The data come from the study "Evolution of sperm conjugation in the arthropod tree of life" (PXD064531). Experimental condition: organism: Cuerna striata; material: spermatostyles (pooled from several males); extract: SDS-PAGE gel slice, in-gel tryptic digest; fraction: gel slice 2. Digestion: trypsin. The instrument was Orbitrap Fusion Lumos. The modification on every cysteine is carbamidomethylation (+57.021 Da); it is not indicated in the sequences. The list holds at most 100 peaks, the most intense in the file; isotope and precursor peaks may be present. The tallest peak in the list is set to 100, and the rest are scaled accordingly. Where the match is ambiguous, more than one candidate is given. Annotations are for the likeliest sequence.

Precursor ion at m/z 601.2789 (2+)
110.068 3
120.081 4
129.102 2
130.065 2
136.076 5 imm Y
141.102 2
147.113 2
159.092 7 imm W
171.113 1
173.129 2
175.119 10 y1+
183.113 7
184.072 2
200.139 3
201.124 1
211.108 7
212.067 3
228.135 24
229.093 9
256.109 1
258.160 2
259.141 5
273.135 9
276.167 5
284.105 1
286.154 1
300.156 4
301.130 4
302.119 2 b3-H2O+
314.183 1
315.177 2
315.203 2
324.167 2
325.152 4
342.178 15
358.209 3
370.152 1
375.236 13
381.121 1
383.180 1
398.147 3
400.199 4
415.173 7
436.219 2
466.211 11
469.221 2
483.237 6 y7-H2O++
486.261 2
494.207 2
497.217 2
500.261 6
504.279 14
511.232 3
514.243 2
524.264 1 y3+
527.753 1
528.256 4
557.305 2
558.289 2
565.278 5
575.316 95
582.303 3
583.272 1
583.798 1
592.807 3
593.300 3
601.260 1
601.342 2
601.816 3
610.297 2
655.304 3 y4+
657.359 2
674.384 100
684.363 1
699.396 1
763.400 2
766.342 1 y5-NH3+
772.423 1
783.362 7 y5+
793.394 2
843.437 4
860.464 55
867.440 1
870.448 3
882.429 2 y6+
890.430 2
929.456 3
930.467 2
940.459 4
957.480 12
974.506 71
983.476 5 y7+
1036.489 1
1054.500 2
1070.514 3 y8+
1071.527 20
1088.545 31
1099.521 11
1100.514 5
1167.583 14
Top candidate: MSTVQMWYR
Probability: 0.90
Alternative assignments: none
Modifications: none
Formula: C53H80N14O14S2
Monoisotopic mass: 1200.5420 Da
Explained intensity: 7%
Protein match: Probable NADH dehydrogenase [ubiquinone] iron-sulfur protein 7, mitochondrial (g.20461, A0A1B6ETH8)
Location: 206-214
Observed mass: 1200.543 Da
Probable second peptide in the scan: INNWVAEVTR/2 at m/z 601.32, with b2+ at 228.135; y2+ at 276.167; b3+ at 342.178; y3+ at 375.236; y4+ at 504.279; b4+ at 528.256; y5+ at 575.316; y6+ at 674.384; y7+ at 860.464; y8+ at 974.506; y9+ at 1088.545